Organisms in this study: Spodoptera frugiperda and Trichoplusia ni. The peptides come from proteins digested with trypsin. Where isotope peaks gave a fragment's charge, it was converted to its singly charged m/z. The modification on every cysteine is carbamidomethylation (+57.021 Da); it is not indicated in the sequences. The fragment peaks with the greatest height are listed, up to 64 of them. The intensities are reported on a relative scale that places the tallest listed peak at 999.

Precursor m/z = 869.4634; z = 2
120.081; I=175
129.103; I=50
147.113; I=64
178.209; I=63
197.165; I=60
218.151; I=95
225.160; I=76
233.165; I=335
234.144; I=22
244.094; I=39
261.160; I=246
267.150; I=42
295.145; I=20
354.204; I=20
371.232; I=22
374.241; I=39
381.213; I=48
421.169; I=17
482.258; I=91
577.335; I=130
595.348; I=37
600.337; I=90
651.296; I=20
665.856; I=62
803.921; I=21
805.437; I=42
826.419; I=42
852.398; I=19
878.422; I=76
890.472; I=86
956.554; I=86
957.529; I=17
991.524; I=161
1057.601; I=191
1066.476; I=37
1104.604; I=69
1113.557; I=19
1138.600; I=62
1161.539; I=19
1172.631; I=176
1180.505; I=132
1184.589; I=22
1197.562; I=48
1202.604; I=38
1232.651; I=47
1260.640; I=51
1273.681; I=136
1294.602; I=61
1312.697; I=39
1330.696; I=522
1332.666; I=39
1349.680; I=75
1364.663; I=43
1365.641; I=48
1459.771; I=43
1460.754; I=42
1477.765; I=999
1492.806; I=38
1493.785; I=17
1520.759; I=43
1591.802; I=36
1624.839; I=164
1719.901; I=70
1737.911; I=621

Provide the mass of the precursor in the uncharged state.
The expression (m/z − 1.00728) × 2 evaluates to 1736.912 Da.

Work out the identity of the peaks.
mz,ion
147.11,y1 +K
218.15,y2 +A
374.24,y4 +GV
600.34,y6 +PE
956.55,y9 +SLR
1057.60,y10 +T
1172.63,y11 +D
1273.68,y12 +T
1330.70,y13 +G
665.86,y13²⁺
1477.77,y14 +F
1624.84,y15 +F
261.16,b2 +IF
1138.60,b10
1520.76,b14
1591.80,b15 +A
129.10,y1-H2O
1312.70,y13-H2O
1459.77,y14-H2O
1460.75,y14-NH3
803.92,y15-H2O²⁺
233.17,a2
1737.91,p
267.15,int FF-CO
295.15,int FF
421.17,int FGTD
120.08,imm F

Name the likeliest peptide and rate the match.
IFFGTDTSLRPEGVAK
Estimated confidence: 99%

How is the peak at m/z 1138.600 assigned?
The peak at m/z 1138.600 is the ion b10, which here means the first 10 residues (IFFGTDTSLR), charge 1+.

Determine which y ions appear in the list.
y1, y2, y4, y6, y9, y10, y11, y12, y13, y14 and y15.

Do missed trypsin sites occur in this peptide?
It has none.